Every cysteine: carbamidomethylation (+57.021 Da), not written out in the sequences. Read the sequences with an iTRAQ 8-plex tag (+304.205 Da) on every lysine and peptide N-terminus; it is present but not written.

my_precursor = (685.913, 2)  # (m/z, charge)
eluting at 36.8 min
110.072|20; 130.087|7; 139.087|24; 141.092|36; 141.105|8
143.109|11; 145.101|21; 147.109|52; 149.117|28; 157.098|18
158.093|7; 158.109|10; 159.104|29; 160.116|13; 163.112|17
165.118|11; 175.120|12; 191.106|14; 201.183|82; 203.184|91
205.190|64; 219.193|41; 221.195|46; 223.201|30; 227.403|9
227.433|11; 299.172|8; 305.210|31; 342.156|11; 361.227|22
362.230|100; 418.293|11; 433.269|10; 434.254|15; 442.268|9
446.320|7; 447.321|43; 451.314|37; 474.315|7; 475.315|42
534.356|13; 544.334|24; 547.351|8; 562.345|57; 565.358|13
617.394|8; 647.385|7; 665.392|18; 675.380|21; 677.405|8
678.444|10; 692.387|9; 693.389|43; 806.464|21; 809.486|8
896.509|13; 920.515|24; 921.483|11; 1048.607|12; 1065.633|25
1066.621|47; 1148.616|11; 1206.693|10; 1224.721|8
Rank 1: GISMLNK - 99%
Modifications: only the fixed ones | Molecular formula: C46[13C]14H107N15[15N]2O16S | Intensity explained: 35% | Observed mass: 1369.811 Da
Fragment ions:
110.072|20 = unassigned; 130.087|7 = unassigned; 139.087|24 = unassigned; 141.092|36 = unassigned; 141.105|8 = unassigned
143.109|11 = unassigned; 145.101|21 = unassigned; 147.109|52 = unassigned; 149.117|28 = unassigned; 157.098|18 = unassigned
158.093|7 = unassigned; 158.109|10 = unassigned; 159.104|29 = unassigned; 160.116|13 = unassigned; 163.112|17 = unassigned
165.118|11 = unassigned; 175.120|12 = unassigned; 191.106|14 = unassigned; 201.183|82 = unassigned; 203.184|91 = unassigned
205.190|64 = unassigned; 219.193|41 = unassigned; 221.195|46 = unassigned; 223.201|30 = unassigned; 227.403|9 = unassigned
227.433|11 = unassigned; 299.172|8 = unassigned; 305.210|31 = tag ion; 342.156|11 = unassigned; 361.227|22 = unassigned
362.230|100 = b1; 418.293|11 = unassigned; 433.269|10 = unassigned; 434.254|15 = unassigned; 442.268|9 = unassigned
446.320|7 = unassigned; 447.321|43 = a2; 451.314|37 = y1; 474.315|7 = unassigned; 475.315|42 = b2
534.356|13 = a3; 544.334|24 = b3-H2O; 547.351|8 = unassigned; 562.345|57 = b3; 565.358|13 = y2
617.394|8 = unassigned; 647.385|7 = unassigned; 665.392|18 = a4; 675.380|21 = b4-H2O; 677.405|8 = precursor-NH3^2
678.444|10 = y3; 692.387|9 = unassigned; 693.389|43 = b4; 806.464|21 = b5; 809.486|8 = y4
896.509|13 = y5; 920.515|24 = b6; 921.483|11 = unassigned; 1048.607|12 = unassigned; 1065.633|25 = unassigned
1066.621|47 = unassigned; 1148.616|11 = unassigned; 1206.693|10 = unassigned; 1224.721|8 = unassigned

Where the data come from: The sample originates from Capra hircus. Sample details: strain: Anhui white goat; material: ovary; itraq mix: prepubertal and pubertal ovaries. Protease used: trypsin. Instrument = Q Exactive HF.